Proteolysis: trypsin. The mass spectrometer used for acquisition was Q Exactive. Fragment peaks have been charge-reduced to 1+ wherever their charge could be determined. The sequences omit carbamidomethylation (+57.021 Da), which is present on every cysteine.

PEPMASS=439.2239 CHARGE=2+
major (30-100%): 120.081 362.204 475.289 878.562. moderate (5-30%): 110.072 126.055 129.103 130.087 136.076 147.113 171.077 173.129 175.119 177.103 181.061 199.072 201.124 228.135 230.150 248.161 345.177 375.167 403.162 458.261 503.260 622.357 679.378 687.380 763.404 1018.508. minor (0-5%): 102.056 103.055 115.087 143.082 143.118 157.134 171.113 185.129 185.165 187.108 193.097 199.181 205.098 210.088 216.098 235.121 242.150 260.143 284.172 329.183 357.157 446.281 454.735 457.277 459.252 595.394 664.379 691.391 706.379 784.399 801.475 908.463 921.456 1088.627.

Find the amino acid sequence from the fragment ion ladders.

The precursor sits at m/z 439.2239 with charge 2+, so the neutral mass is 876.433 Da.

y series (read from the C-terminus; start 19.018, water plus a proton):
y1 147.113: +128.095 = K
y2 248.161: +101.048 = T
y3 362.204: +114.043 = N
y4 475.289: +113.085 = L/I
y5 622.357: +147.068 = F
y6 679.378: +57.021 = G
Gap between the last y ion and the whole peptide (MH+): 198.06 = unidentified residues

In the b series, reading runs from the N-terminus and begins at a proton (1.007):
b? 199.072: +198.065 = unidentified residues
b? 403.162: +204.090 = possibly F + G

Together the steps give <198.065>GFLNTK, with each open stretch written as its mass. Read L as L or I.

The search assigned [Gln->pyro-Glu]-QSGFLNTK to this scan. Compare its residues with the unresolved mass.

Gap 198.065 -> [Gln->pyro-Glu]-QS (198.064)
Total: 876.434 Da calculated, 876.433 Da from the precursor.

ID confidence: very strong
Peaks accounted for:
- Imm-F, 120.08
- y4, 475.29
- y3, 362.20
- a4, 375.17
- internal GF-CO, 177.10
- y2, 248.16
- y1, 147.11
- y1-H2O, 129.10
- y5, 622.36
- y6, 679.38
- y3-NH3, 345.18
- b4, 403.16
- b2, 199.07
- a2, 171.08
- y1-NH3, 130.09
- b2-H2O, 181.06
- y2-H2O, 230.15
- y4-NH3, 458.26
- internal LN, 228.14
- y4-H2O, 457.28
- internal GF, 205.10
- internal LNT, 329.18
- internal NT, 216.10